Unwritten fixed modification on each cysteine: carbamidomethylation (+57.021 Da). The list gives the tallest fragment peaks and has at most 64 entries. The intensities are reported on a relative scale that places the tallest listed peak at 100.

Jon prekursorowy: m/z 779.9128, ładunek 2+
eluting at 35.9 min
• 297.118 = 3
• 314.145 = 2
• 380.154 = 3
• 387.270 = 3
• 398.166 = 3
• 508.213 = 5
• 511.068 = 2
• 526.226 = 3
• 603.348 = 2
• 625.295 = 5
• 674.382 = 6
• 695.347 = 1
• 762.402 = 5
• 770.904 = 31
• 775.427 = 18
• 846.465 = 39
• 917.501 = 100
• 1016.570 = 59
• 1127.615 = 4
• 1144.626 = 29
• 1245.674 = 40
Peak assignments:
  387.270 y3 +LVR
  603.348 y5 +TD
  674.382 y6 +A
  775.427 y7 +T
  846.465 y8 +A
  917.501 y9 +A
  1016.570 y10 +V
  1144.626 y11 +Q
  1245.674 y12 +T
  314.145 b3 +QGQ
  297.118 b3-NH3
  398.166 b4-NH3
  526.226 b5-NH3
  625.295 b6-NH3
  695.347 b7-H2O
  770.904 parent-H2O(2+)
Rank 1: QGQTQVAATATDLVR (99%)
Error: -0.0 ppm
Bonds covered: 9 of 14
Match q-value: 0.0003
Protein's organism: Clavibacter nebraskensis
Observed mass: 1557.811 Da
Residues the ladder does not order: Q1-Q3, T11-D12, L13-R15

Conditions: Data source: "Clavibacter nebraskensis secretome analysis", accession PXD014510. The sample is from Clavibacter nebraskensis NCPPB 2581. Recorded for this sample: material: bacterial secretome; strain: DOAB232 (weakly aggressive); medium: tomato xylem sap (non-host). The proteins had been digested by trypsin. What were the spectra measured on? Q Exactive.